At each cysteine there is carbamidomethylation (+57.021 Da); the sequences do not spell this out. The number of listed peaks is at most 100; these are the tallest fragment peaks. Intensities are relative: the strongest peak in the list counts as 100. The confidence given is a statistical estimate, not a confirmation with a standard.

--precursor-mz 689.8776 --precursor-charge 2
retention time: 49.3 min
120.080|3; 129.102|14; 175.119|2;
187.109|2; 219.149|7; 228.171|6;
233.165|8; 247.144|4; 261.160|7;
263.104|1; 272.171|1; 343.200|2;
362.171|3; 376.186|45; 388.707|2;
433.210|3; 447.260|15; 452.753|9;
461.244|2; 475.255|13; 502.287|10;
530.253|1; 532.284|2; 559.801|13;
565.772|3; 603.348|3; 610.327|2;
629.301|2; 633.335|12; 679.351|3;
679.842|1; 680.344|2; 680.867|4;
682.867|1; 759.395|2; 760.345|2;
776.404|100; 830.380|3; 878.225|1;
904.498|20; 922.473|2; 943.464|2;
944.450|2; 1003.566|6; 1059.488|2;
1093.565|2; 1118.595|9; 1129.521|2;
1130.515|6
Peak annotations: 175.119: y1 +R, 461.244: y4 +SAQ, 532.284: y5 +A, 679.351: y6 +F, 776.404: y7 +P, 388.707: y7 2+, 904.498: y8 +K, 452.753: y8 2+, 1003.566: y9 +V, 502.287: y9 2+, 1118.595: y10 +D, 559.801: y10 2+, 633.335: y11 2+ +F, 261.160: b2 +IF, 376.186: b3 +D, 475.255: b4 +V, 603.348: b5 +K, 233.165: a2, 447.260: a4, 680.867: precursor-H2O 2+, 228.171: int. VK, 263.104: int. FD, 343.200: int. DVK, 362.171: int. FDV, 120.080: Imm-F
Assignment: IFDVKPFASAQR
P(correct): 99%
Molecular formula: C64H99N17O17 | Calculated monoisotopic mass: 1377.7405 Da | Precursor error: +0.1 ppm | Matched intensity: 81% | Backbone bonds with an ion: 9 of 11 | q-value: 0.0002 | From protein: Pre-mRNA-splicing factor cwf17 (cwf17, O94620) | Position in protein: 245-256 | Organism: Schizosaccharomyces pombe

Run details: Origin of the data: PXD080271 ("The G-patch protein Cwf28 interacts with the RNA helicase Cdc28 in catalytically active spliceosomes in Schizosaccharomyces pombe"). The sample under study is from Schizosaccharomyces pombe. Conditions of this sample: strain: h- cwf28-TAP::KanMX4; genotype: Cwf28 C-terminally TAP-tagged; material: tandem affinity purification eluate from cells; treatment: bait: Cwf28-TAP; medium: YE + 5S, 32 °C; extract: tandem affinity purification, tryptic digest. Digestion enzyme: trypsin. Instrument used: LTQ Orbitrap Elite. Fragmentation used: HCD.